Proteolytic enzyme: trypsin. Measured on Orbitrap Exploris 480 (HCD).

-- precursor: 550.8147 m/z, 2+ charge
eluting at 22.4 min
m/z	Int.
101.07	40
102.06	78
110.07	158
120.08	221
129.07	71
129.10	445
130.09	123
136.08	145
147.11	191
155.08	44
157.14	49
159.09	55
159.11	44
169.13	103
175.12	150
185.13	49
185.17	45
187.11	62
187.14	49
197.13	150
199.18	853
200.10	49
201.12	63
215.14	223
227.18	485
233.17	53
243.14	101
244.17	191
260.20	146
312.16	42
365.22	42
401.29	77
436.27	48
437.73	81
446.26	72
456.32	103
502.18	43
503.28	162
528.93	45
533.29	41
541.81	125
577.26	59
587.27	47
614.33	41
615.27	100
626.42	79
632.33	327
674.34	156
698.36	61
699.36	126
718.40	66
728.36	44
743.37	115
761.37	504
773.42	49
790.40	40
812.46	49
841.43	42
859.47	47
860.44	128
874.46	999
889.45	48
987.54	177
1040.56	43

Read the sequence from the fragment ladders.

The precursor at m/z 550.8147 with charge 2+ has a neutral mass of 1099.615 Da.

Reading from the C-terminal end, the y series starts at water plus a proton (19.018):
y1 147.11: +128.09 = K
y2 260.20: +113.09 = L/I
y ion 446.26: +186.06 = possibly W, or A + D, or E + G
y ion 503.28: +57.02 = G
y ion 632.33: +129.05 = E
y ion 761.37: +129.04 = E
y ion 874.46: +113.09 = L/I
y ion 987.54: +113.08 = L/I
Beyond the last y ion, up to the whole peptide (MH+): 113.08 = L/I

The b series goes from the N-terminus, and its starting value is a proton (1.007):
b2 227.18: +226.17 = a mass that would fit L/I + L/I
b ion 841.43: +614.25 = a gap of unknown composition
MH+ minus water minus the last b ion: 241.18 = possibly K + L/I

Sequence with mass gaps: LLLEEG[186.06]LK. Leu and Ile weigh the same, so both are written L.

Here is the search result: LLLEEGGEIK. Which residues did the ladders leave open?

186.06 Da is GE, whose residues add up to 186.064.
The whole peptide comes to 1099.612 Da, against 1099.615 measured.

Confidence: almost certain, 99%
Assigned peaks:
102.06 → imm E
129.10 → y1-H2O
130.09 → y1-NH3
147.11 → y1
199.18 → a2
215.14 → int(LE-CO)
227.18 → b2
243.14 → int(LE)
260.20 → y2
437.73 → y8++
446.26 → y4
503.28 → y5
541.81 → parent-H2O++
632.33 → y6
743.37 → y7-H2O
761.37 → y7
841.43 → b8
874.46 → y8
987.54 → y9